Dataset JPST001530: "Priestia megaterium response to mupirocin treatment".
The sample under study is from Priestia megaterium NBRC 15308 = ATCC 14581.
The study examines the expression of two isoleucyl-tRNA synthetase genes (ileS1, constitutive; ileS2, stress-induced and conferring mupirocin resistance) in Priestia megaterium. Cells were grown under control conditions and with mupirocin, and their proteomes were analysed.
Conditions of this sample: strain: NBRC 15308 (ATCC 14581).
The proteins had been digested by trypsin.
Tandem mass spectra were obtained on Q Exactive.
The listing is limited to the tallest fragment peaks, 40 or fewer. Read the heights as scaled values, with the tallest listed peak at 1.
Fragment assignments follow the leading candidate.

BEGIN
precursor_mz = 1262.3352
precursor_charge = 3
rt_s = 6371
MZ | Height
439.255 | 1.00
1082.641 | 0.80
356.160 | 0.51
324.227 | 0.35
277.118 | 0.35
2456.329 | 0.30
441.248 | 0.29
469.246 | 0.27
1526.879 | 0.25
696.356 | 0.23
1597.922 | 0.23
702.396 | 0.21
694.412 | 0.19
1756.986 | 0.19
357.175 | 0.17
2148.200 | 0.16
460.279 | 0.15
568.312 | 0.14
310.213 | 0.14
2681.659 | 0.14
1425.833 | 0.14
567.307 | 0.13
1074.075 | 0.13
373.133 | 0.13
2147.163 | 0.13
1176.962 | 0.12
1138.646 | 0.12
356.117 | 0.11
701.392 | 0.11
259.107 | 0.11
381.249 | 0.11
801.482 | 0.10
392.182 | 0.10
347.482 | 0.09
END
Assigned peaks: y4 = 460.279, y6 = 702.396, y7 = 801.482, y10 = 1082.641, y13 = 1425.833, y14 = 1526.879, y15 = 1597.922, y20 = 2147.163, y20 2+ = 1074.075, y23 = 2456.329, b2 = 277.118, b2-H2O = 259.107, b3-H2O = 356.160, b4-H2O = 469.246, internal PLV = 310.213, internal PIL = 324.227, internal LDQ = 357.175, internal DQE = 373.133, internal PLAV = 381.249, internal YLD = 392.182, internal PILD = 439.255, internal SQKP = 441.248, internal PILDQE = 696.356
What it could be:
* EFPILDQEVNGSPLVYLDSAATSQKPLAVIEAIEK | 0.90
Calculated monoisotopic mass: 3783.9822 Da
Bonds covered: 10 of 34
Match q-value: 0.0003
Protein: Cysteine desulfurase (sufS, A0A0B6AF40)
Protein positions: 9-43